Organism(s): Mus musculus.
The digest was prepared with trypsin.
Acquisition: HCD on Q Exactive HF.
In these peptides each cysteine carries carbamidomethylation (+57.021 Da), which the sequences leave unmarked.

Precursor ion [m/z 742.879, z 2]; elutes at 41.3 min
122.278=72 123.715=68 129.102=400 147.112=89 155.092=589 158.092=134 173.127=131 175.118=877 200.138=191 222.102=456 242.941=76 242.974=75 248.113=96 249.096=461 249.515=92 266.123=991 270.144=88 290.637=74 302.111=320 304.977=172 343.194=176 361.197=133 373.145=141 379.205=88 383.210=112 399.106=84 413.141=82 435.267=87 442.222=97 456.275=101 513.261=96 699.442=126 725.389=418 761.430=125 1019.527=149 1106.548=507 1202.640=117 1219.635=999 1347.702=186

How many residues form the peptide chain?
A total of 14 residues.

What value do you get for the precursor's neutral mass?
It comes to 1483.743 Da, via (m/z − 1.00728) × 2.

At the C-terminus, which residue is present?
The residue is arginine (R).

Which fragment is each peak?
158.092	y1-NH3+
175.118	y1+
248.113	b2-H2O+
249.096	b2-NH3+
266.123	b2+
343.194	internal-AGTL
361.197	b3-H2O+
379.205	b3+
435.267	y3+
761.430	y7+
1019.527	y10+
1106.548	y11+
1219.635	y12+
1347.702	y13+

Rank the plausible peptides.
HQLSGNSPAGTLFR, 99%

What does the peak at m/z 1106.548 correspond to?
The signal at m/z 1106.548 corresponds to y11+, namely the last 11 residues (SGNSPAGTLFR), charge 1+.

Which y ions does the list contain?
y1, y3, y7, y10, y11, y12 and y13.

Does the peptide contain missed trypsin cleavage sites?
None present.

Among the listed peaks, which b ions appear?
b2 and b3.